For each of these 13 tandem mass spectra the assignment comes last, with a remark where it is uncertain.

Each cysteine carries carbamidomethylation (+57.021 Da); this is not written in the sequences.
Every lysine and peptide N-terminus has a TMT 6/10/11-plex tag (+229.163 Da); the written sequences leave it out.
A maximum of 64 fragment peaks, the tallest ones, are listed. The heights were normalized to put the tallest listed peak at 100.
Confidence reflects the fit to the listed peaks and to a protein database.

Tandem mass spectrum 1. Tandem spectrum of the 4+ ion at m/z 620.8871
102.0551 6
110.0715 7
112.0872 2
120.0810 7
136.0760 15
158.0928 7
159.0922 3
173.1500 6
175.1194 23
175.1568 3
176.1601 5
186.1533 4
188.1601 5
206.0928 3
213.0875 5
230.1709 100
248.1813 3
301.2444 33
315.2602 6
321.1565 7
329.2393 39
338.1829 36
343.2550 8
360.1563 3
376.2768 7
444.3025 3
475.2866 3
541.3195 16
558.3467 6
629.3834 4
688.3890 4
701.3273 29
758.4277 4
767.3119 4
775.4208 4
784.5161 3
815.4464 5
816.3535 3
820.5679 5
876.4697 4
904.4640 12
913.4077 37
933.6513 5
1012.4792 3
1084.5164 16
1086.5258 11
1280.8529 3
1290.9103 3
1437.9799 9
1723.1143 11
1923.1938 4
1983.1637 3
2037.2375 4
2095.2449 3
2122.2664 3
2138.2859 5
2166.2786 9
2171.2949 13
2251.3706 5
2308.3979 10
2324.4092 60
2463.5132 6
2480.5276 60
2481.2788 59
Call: LTNAEGVEFKLSKK
Posterior probability: 0.90
Formula: C102[13C]16H198N22[15N]4O30
Error: +0.3 ppm
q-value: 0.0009
Precursor neutral mass: 2479.519 Da
Identified fragments: 102.0551 -> imm E; 120.0810 -> imm F; 230.1709 -> cleaved tag; 315.2602 -> a1; 343.2550 -> b1; 376.2768 -> y1; 444.3025 -> b2; 541.3195 -> b3-17; 558.3467 -> b3; 629.3834 -> b4; 758.4277 -> b5; 815.4464 -> b6; 820.5679 -> y3; 933.6513 -> y4; 1290.9103 -> y5; 1437.9799 -> y6; 1723.1143 -> y9; 1923.1938 -> y11; 2037.2375 -> y12; 2138.2859 -> y13; 2480.5276 -> p

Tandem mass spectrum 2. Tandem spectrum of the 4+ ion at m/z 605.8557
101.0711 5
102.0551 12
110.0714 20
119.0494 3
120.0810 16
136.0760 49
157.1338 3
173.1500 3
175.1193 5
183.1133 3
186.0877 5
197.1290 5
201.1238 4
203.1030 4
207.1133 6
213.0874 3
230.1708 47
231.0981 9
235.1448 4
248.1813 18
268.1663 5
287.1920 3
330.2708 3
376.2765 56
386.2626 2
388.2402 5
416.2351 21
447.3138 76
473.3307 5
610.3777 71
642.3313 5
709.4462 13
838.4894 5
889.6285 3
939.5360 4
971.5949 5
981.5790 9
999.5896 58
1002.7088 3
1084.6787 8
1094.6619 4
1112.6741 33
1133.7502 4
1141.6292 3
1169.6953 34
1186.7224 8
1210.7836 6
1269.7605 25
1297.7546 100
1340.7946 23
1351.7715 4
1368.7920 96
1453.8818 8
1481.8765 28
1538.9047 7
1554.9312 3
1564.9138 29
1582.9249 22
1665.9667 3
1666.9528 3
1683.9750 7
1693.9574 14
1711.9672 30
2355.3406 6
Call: GEPEKLGQALTEVYAK
Posterior probability: 0.99
Formula: C101[13C]12H185N22[15N]3O32
Error: +0.2 ppm
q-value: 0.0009
Precursor neutral mass: 2419.394 Da
Identified fragments: 101.0711 -> imm Q; 102.0551 -> imm E; 136.0760 -> imm Y; 186.0877 -> int GQ; 203.1030 -> int TE-28; 213.0874 -> int TE-18; 230.1708 -> cleaved tag; 231.0981 -> int TE; 287.1920 -> b1; 376.2765 -> y1; 388.2402 -> a2; 416.2351 -> b2; 447.3138 -> y2; 610.3777 -> y3; 642.3313 -> b4; 709.4462 -> y4; 838.4894 -> y5; 939.5360 -> y6; 971.5949 -> a5; 981.5790 -> b5-18; 999.5896 -> b5; 1084.6787 -> a6; 1094.6619 -> b6-18; 1112.6741 -> b6; 1169.6953 -> b7; 1269.7605 -> a8; 1297.7546 -> b8; 1340.7946 -> a9; 1351.7715 -> b9-17; 1368.7920 -> b9; 1453.8818 -> a10; 1481.8765 -> b10; 1554.9312 -> a11; 1564.9138 -> b11-18; 1582.9249 -> b11; 1683.9750 -> a12; 1693.9574 -> b12-18; 1711.9672 -> b12

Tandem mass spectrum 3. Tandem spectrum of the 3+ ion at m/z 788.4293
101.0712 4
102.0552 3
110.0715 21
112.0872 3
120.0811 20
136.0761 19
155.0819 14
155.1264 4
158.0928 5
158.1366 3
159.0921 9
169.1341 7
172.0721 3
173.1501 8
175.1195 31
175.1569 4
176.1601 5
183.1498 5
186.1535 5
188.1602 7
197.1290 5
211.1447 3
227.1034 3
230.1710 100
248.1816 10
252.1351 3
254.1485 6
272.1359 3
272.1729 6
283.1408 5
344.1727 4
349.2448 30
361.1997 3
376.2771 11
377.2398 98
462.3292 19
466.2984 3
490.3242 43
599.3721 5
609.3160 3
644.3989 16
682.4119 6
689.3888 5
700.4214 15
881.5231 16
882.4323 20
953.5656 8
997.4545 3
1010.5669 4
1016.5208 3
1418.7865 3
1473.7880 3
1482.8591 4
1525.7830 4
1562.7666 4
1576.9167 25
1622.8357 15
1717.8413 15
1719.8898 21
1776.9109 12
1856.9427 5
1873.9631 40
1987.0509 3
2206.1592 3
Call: FIPGPPGNKDLCFTWR
Posterior probability: 0.99
Formula: C105[13C]8H169N25[15N]2O26S
Error: -0.0 ppm
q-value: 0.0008
Precursor neutral mass: 2362.266 Da
Identified fragments: 112.0872 -> imm R-17; 120.0811 -> imm F; 155.0819 -> int PG; 158.0928 -> y1-17; 159.0921 -> imm W; 172.0721 -> int GN; 175.1195 -> y1; 183.1498 -> int IP-28; 211.1447 -> int IP; 230.1710 -> cleaved tag; 252.1351 -> int PGP; 344.1727 -> y2-17; 349.2448 -> a1; 361.1997 -> y2; 377.2398 -> b1; 462.3292 -> a2; 490.3242 -> b2; 609.3160 -> y4; 644.3989 -> b4; 700.4214 -> int NKDL; 882.4323 -> y6; 997.4545 -> y7; 1525.7830 -> y10; 1576.9167 -> b11-18; 1622.8357 -> y11; 1719.8898 -> y12; 1776.9109 -> y13; 1856.9427 -> y14-17; 1873.9631 -> y14; 1987.0509 -> y15

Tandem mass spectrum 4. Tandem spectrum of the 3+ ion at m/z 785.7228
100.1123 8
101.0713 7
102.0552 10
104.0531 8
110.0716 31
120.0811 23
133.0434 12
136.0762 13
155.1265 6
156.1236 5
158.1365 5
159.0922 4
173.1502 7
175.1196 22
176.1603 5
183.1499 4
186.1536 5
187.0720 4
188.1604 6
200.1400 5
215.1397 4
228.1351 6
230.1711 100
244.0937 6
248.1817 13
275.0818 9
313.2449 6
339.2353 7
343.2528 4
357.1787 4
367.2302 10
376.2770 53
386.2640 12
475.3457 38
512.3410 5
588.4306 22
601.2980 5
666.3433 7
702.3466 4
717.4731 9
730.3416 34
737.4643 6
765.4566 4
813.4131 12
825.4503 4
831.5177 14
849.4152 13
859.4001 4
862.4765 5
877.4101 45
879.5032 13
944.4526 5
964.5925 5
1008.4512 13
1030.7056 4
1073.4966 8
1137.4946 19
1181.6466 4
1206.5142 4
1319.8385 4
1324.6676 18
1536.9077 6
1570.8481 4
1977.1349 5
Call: HM(+15.99)SEFMECNLNELVK
Posterior probability: 0.99
Formula: C95[13C]8H165N23[15N]2O31S3
Error: -0.4 ppm
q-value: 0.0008
Precursor neutral mass: 2354.147 Da
Identified fragments: 102.0552 -> imm E; 104.0531 -> imm M; 110.0716 -> imm H; 120.0811 -> imm F; 133.0434 -> imm C(cam); 200.1400 -> int NL-28; 228.1351 -> int NL; 230.1711 -> cleaved tag; 244.0937 -> int NE; 275.0818 -> int CN; 339.2353 -> a1; 357.1787 -> int LNE; 367.2302 -> b1; 376.2770 -> y1; 475.3457 -> y2; 588.4306 -> y3; 601.2980 -> b3; 666.3433 -> b4-64; 702.3466 -> a4; 717.4731 -> y4; 730.3416 -> b4; 813.4131 -> y11^2; 831.5177 -> y5; 849.4152 -> a5; 859.4001 -> b5-18; 877.4101 -> b5; 944.4526 -> b6-64; 1008.4512 -> b6; 1073.4966 -> b7-64; 1137.4946 -> b7

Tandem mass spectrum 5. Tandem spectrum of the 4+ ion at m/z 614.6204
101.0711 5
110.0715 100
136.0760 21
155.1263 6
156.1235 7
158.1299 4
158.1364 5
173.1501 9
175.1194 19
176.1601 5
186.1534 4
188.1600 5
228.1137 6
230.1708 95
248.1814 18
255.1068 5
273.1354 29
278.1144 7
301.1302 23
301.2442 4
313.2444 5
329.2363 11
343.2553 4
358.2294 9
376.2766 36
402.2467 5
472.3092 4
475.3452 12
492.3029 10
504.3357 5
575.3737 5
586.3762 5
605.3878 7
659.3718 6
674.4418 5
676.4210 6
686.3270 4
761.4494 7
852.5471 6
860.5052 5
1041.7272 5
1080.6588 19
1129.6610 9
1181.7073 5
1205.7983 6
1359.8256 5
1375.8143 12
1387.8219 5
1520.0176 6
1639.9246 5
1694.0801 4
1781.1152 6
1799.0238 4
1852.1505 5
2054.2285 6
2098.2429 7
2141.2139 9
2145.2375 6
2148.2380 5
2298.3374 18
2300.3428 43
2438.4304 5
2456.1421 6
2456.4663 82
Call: QHKLDTVSSKIELNR
Posterior probability: 0.90
Formula: C99[13C]12H190N27[15N]3O31
Error: -0.1 ppm
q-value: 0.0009
Precursor neutral mass: 2454.452 Da
Identified fragments: 101.0711 -> imm Q; 110.0715 -> imm H; 175.1194 -> y1; 230.1708 -> cleaved tag; 358.2294 -> b1; 402.2467 -> y3; 586.3762 -> int KLD; 852.5471 -> b3; 1080.6588 -> b5; 1181.7073 -> b6; 1375.8143 -> y10; 2054.2285 -> b12; 2098.2429 -> y14

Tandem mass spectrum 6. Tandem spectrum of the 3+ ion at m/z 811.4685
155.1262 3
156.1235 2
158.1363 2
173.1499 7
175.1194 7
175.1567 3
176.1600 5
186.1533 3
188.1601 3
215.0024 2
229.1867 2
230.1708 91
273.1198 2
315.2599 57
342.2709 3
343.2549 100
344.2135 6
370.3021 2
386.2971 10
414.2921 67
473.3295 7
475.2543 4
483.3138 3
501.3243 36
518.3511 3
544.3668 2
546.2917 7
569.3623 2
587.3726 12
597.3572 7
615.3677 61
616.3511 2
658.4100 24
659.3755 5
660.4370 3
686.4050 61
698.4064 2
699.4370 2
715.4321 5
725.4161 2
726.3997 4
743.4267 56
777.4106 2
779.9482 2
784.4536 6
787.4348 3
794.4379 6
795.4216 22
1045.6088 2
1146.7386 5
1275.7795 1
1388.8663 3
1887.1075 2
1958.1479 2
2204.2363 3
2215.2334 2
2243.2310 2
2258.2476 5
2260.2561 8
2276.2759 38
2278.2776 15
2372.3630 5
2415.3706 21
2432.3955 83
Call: NMAIQQELEKEKQR
Posterior probability: 0.90
Formula: C96[13C]12H185N26[15N]3O31S
Error: +0.5 ppm
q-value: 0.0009
Precursor neutral mass: 2431.384 Da
Identified fragments: 175.1194 -> y1; 230.1708 -> cleaved tag; 344.2135 -> b1; 475.2543 -> b2; 546.2917 -> b3; 659.3755 -> b4; 660.4370 -> y3; 787.4348 -> b5; 1146.7386 -> y5; 1275.7795 -> y6; 1388.8663 -> y7; 1887.1075 -> y11; 1958.1479 -> y12; 2432.3955 -> p

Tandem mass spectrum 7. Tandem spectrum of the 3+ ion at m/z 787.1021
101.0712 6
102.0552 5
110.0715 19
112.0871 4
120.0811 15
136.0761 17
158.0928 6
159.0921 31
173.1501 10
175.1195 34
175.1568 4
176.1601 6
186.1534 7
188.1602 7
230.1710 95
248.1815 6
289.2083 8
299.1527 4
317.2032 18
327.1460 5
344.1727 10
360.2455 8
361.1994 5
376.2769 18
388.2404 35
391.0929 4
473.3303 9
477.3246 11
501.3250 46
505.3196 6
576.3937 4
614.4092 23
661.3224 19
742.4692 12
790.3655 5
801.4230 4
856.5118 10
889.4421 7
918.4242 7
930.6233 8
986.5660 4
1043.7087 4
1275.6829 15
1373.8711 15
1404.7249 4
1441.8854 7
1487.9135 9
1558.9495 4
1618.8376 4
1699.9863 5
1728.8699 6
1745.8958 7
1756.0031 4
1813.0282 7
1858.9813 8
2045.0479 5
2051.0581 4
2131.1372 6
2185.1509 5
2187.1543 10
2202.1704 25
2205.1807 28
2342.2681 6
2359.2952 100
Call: SAIIQNVEKQEGGWWR
Posterior probability: 0.99
Formula: C101[13C]8H169N27[15N]2O29
Error: -0.2 ppm
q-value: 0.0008
Precursor neutral mass: 2358.284 Da
Identified fragments: 101.0712 -> imm Q; 102.0552 -> imm E; 112.0871 -> imm R-17; 158.0928 -> y1-17; 159.0921 -> imm W; 175.1195 -> y1; 230.1710 -> cleaved tag; 289.2083 -> a1; 317.2032 -> b1; 344.1727 -> y2-17; 360.2455 -> a2; 361.1994 -> y2; 388.2404 -> b2; 473.3303 -> a3; 501.3250 -> b3; 614.4092 -> b4; 661.3224 -> y5; 742.4692 -> b5; 790.3655 -> y6; 856.5118 -> b6; 918.4242 -> y7; 1275.6829 -> y8; 1404.7249 -> y9; 1441.8854 -> b9; 1728.8699 -> y12-17; 1745.8958 -> y12; 1756.0031 -> b12; 1813.0282 -> b13; 1858.9813 -> y13; 2359.2952 -> p

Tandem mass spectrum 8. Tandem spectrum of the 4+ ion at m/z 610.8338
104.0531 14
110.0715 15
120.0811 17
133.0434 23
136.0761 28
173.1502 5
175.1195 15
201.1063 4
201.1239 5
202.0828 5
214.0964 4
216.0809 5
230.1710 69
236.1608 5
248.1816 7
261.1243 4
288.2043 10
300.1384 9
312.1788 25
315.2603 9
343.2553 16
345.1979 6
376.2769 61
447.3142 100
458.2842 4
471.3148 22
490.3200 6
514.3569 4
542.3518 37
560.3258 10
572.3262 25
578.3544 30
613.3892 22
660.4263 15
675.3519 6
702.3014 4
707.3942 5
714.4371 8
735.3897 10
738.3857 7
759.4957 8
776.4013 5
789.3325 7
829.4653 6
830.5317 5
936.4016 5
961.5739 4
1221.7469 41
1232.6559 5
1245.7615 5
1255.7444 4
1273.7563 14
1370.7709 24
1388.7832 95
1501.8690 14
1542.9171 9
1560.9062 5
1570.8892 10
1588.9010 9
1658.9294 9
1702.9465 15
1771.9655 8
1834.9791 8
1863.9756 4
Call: IQAATDSKDISNCMAK
Posterior probability: 0.99
Formula: C94[13C]12H181N24[15N]3O33S2
Error: -0.4 ppm
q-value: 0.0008
Precursor neutral mass: 2439.306 Da
Identified fragments: 104.0531 -> imm M; 133.0434 -> imm C(cam); 201.1239 -> int IS; 202.0828 -> int SN; 230.1710 -> cleaved tag; 315.2603 -> a1; 343.2553 -> b1; 376.2769 -> y1; 447.3142 -> y2; 471.3148 -> b2; 514.3569 -> a3; 542.3518 -> b3; 560.3258 -> int DSK; 578.3544 -> y3; 613.3892 -> b4; 675.3519 -> int DSKD; 714.4371 -> b5; 738.3857 -> y4; 829.4653 -> b6; 1245.7615 -> a8; 1255.7444 -> b8-18; 1273.7563 -> b8; 1370.7709 -> b9-18; 1388.7832 -> b9; 1501.8690 -> b10; 1560.9062 -> a11; 1570.8892 -> b11-18; 1588.9010 -> b11; 1702.9465 -> b12

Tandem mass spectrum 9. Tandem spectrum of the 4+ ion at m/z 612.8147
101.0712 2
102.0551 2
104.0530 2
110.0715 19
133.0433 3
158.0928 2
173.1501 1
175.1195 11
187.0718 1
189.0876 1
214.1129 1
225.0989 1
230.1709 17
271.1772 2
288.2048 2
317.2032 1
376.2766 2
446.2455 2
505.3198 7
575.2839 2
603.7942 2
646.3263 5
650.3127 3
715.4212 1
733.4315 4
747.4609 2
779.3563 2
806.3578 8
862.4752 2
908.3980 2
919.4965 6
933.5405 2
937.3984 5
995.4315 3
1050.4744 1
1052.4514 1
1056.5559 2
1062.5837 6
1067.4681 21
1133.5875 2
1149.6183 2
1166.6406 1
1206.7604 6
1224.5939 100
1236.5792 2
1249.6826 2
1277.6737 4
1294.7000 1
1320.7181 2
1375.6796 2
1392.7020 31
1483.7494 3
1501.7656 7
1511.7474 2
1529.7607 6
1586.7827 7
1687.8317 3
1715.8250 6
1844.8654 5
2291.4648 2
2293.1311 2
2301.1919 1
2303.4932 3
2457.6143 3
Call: CKWESQDHGEEVKE
Posterior probability: 0.99
Formula: C97[13C]12H169N24[15N]3O34S
Error: -2.6 ppm
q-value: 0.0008
Precursor neutral mass: 2447.230 Da
Identified fragments: 101.0712 -> imm Q; 102.0551 -> imm E; 110.0715 -> imm H; 133.0433 -> imm C(cam); 230.1709 -> cleaved tag; 505.3198 -> y2; 715.4212 -> y4-18; 733.4315 -> y4; 747.4609 -> b2; 862.4752 -> y5; 919.4965 -> y6; 933.5405 -> b3; 1056.5559 -> y7; 1062.5837 -> b4; 1149.6183 -> b5; 1249.6826 -> a6; 1277.6737 -> b6; 1375.6796 -> b7-17; 1392.7020 -> b7; 1501.7656 -> a8; 1511.7474 -> b8-18; 1529.7607 -> b8; 1586.7827 -> b9; 1687.8317 -> a10; 1715.8250 -> b10; 1844.8654 -> b11; 2301.1919 -> b13

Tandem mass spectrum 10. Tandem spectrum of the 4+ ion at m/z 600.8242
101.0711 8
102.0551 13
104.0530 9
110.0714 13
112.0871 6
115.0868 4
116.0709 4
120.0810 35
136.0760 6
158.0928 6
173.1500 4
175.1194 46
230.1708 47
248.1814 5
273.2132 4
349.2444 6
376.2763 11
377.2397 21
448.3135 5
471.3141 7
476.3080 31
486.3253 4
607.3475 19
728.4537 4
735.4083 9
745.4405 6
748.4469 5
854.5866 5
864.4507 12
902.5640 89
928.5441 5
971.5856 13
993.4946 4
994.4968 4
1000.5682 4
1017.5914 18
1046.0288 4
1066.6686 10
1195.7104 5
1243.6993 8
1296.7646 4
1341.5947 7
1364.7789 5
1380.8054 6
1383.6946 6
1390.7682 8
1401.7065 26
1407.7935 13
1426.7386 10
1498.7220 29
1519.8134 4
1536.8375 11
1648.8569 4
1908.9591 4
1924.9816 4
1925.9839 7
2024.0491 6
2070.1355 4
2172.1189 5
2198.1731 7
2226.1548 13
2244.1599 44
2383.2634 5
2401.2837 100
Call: FVMQEEFSRDGKALER
Posterior probability: 0.99
Formula: C100[13C]8H172N26[15N]2O31S
Error: +0.2 ppm
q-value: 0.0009
Precursor neutral mass: 2399.268 Da
Identified fragments: 101.0711 -> imm Q; 102.0551 -> imm E; 104.0530 -> imm M; 112.0871 -> imm R-17; 120.0810 -> imm F; 158.0928 -> y1-17; 175.1194 -> y1; 230.1708 -> cleaved tag; 349.2444 -> a1; 377.2397 -> b1; 448.3135 -> a2; 476.3080 -> b2; 486.3253 -> int GKA; 607.3475 -> b3; 735.4083 -> b4; 864.4507 -> b5; 902.5640 -> y6; 993.4946 -> b6; 994.4968 -> b6 M+1; 1000.5682 -> y7-17; 1017.5914 -> y7; 1243.6993 -> y9-17; 1383.6946 -> b9; 1390.7682 -> y10-17; 1407.7935 -> y10; 1498.7220 -> b10; 1519.8134 -> y11-17; 1536.8375 -> y11; 1648.8569 -> y12-17; 1924.9816 -> y14; 1925.9839 -> y14 M+1; 2024.0491 -> y15; 2198.1731 -> a15; 2226.1548 -> b15

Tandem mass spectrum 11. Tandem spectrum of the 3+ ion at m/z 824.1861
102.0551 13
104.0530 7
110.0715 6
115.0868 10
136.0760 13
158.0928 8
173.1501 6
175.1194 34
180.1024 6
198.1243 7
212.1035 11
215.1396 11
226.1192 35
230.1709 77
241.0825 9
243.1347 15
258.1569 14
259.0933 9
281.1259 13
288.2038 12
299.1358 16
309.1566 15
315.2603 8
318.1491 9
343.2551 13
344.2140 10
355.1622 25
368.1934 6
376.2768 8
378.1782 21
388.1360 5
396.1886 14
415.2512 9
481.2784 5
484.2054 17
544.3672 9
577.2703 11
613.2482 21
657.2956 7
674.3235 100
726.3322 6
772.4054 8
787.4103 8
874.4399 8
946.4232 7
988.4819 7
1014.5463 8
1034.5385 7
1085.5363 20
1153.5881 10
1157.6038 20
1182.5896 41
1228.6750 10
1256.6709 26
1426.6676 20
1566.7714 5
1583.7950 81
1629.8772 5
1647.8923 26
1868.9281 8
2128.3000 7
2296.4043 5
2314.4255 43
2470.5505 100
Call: ILENVEVKGEKPAK
Posterior probability: 0.50
Other possibilities: IYQKKTQLEHILLR - 0.10
Precursor neutral mass: 2469.536 Da
Identified fragments under the best match: 102.0551 -> imm E; 230.1709 -> cleaved tag; 315.2603 -> a1; 343.2551 -> b1; 376.2768 -> y1; 544.3672 -> y3; 2128.3000 -> y13; 2470.5505 -> p

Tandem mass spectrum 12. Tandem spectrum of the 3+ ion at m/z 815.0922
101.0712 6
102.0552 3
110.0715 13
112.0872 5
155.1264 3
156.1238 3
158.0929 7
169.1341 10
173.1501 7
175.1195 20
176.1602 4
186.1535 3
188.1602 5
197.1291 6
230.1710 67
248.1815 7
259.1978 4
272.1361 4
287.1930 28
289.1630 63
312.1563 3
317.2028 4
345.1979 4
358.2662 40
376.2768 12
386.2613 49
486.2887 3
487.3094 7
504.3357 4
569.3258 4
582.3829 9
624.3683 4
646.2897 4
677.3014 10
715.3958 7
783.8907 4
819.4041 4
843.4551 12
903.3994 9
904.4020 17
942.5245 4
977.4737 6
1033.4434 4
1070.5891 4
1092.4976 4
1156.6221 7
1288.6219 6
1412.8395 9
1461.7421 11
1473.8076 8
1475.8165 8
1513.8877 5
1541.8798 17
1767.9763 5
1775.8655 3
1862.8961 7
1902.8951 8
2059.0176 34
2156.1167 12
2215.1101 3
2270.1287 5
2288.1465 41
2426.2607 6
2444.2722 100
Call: GVPVSGQEAKEPESWDGGR
Posterior probability: 0.90
Formula: C100[13C]8H169N27[15N]2O35
Error: +0.1 ppm
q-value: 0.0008
Precursor neutral mass: 2442.255 Da
Identified fragments: 101.0712 -> imm Q; 102.0552 -> imm E; 112.0872 -> imm R-17; 158.0929 -> y1-17; 175.1195 -> y1; 230.1710 -> cleaved tag; 259.1978 -> a1; 272.1361 -> y3-17; 287.1930 -> b1; 289.1630 -> y3; 358.2662 -> a2; 386.2613 -> b2; 582.3829 -> b4; 677.3014 -> y6; 903.3994 -> y8

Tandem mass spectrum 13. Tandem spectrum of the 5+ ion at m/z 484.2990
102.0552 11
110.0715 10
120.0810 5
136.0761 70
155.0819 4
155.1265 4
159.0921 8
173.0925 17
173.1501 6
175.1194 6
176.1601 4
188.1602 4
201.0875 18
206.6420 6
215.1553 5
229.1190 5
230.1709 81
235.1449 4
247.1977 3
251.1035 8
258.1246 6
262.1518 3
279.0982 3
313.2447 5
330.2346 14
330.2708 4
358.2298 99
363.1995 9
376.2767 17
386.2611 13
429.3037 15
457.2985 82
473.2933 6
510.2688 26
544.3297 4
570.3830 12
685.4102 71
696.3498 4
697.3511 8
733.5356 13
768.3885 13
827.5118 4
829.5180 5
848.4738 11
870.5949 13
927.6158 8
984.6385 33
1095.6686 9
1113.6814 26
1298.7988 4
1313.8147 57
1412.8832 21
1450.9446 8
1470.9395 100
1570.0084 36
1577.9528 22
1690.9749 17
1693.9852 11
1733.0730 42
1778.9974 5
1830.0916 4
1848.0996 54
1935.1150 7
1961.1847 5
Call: QVLDYVKEGGHKK
Posterior probability: 0.99
Formula: C99[13C]16H189N23[15N]4O28
Error: -1.1 ppm
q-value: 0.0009
Precursor neutral mass: 2416.459 Da
Identified fragments: 102.0552 -> imm E; 110.0715 -> imm H; 136.0761 -> imm Y; 229.1190 -> int LD; 230.1709 -> cleaved tag; 251.1035 -> int DY-28; 279.0982 -> int DY; 330.2346 -> a1; 358.2298 -> b1; 376.2767 -> y1; 429.3037 -> a2; 457.2985 -> b2; 544.3297 -> int KEG; 570.3830 -> b3; 685.4102 -> b4; 733.5356 -> y2; 848.4738 -> b5; 870.5949 -> y3; 927.6158 -> y4; 984.6385 -> y5; 1095.6686 -> y6-18; 1113.6814 -> y6; 1470.9395 -> y7; 1570.0084 -> y8; 1733.0730 -> y9; 1830.0916 -> y10-18; 1848.0996 -> y10; 1961.1847 -> y11

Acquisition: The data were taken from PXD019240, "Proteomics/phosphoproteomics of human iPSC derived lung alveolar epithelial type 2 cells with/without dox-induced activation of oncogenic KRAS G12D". Sample: Homo sapiens. For digestion, trypsin was used. Analysis was carried out on Q Exactive HF-X. Where isotope peaks gave a fragment's charge, it was converted to its singly charged m/z.